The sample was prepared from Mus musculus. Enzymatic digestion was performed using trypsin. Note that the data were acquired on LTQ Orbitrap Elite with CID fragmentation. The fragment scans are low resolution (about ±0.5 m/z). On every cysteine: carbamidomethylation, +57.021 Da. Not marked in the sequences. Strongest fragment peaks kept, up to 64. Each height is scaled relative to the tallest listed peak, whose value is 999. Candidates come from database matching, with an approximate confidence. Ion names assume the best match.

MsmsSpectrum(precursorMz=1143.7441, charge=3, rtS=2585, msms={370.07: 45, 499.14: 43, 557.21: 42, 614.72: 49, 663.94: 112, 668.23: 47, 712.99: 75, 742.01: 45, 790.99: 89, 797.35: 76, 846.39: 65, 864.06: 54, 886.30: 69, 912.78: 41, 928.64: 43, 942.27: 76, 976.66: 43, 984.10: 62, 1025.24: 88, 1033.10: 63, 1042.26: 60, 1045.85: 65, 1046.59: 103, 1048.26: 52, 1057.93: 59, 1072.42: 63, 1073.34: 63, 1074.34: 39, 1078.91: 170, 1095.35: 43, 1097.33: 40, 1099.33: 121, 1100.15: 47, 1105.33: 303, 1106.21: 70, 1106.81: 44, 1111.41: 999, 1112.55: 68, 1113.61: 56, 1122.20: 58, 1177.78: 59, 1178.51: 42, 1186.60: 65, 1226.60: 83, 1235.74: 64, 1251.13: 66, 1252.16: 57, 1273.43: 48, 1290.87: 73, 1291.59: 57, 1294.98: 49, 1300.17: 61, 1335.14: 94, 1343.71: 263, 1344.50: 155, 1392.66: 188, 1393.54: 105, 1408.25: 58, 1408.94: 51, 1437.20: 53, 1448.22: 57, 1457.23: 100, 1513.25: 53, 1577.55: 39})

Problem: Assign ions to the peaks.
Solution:
y5: 557.21
y8 +AEE: 886.30
y14^2: 790.99
y16^2 +DE: 912.78
y22^2: 1300.17
y24^2 +GQ: 1392.66
y25^2 +E: 1457.23
b24^2: 1437.20
y6-H2O: 668.23
y7-H2O: 797.35
y12-H3PO4^2: 663.94
y14-H3PO4^2: 742.01
y16-H3PO4^2: 864.06
y20-H3PO4^2: 1122.20
y21-H3PO4^2: 1186.60
y21-H2O^2: 1226.60
y22-H3PO4^2: 1251.13
y24-H3PO4^2: 1343.71
y25-H3PO4^2: 1408.25
y27-H3PO4^3: 1025.24
b3-H2O: 370.07
b4-H2O: 499.14
b8-H2O: 942.27
b9-NH3: 1072.42
precursor-H3PO4^3: 1111.41

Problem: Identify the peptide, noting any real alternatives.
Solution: {"EEEEEGQEEEEEEDEGVKS[+79.9663]DQAEEGGS[+79.9663]EK": "99%"}

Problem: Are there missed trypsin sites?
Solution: 1 skipped, after K18.

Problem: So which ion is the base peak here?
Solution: The ion at m/z 1111.41 is precursor-H3PO4^3, corresponding to the whole peptide after loss of phosphoric acid.

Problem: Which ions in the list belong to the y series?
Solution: y5, y8, y14, y16, y22, y24 and y25.

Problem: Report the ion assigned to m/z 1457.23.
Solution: m/z 1457.23 corresponds to y25^2, i.e. the last 25 residues (EGQEEEEEEDEGVKSDQAEEGGSEK), charge 2+.